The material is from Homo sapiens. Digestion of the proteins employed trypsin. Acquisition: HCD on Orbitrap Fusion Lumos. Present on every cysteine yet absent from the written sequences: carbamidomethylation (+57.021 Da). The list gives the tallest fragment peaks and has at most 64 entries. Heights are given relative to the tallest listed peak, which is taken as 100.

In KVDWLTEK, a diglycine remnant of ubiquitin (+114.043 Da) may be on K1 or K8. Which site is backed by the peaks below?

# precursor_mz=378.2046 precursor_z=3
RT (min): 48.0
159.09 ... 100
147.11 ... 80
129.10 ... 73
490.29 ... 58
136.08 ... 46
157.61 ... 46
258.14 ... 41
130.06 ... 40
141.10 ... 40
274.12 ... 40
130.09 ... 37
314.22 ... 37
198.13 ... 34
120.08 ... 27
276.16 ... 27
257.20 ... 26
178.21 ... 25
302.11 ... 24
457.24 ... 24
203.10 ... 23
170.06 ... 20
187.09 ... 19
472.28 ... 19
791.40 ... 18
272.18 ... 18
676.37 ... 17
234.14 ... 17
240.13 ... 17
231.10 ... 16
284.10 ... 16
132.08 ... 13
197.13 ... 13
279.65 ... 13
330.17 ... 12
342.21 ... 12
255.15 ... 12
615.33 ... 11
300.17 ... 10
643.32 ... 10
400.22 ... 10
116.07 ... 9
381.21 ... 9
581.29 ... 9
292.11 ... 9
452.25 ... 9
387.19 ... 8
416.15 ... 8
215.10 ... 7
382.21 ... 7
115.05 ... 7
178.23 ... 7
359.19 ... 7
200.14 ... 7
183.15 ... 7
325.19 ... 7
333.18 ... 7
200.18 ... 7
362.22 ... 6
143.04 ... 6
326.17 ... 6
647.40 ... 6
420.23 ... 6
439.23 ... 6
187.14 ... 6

y1+ at 147.11, y2+ at 276.16 and y4+ at 490.29 will fit K1 but will not fit K8. The modification is assigned to K1: K(gg)VDWLTEK.

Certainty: 98%
Fragment annotation: y1+ 147.11; y2+ 276.16; y4+ 490.29; y5+ 676.37; y6+ 791.40; b2+ 342.21; b3+ 457.24; b4+ 643.32; y1-H2O+ 129.10; y1-NH3+ 130.09; y2-H2O+ 258.14; y3-H2O+ 359.19; y4-H2O+ 472.28; y5-NH3++ 330.17; b2-NH3+ 325.19; b3-H2O+ 439.23; b6-H2O++ 420.23; a2+ 314.22; a4+ 615.33; Imm-W 159.09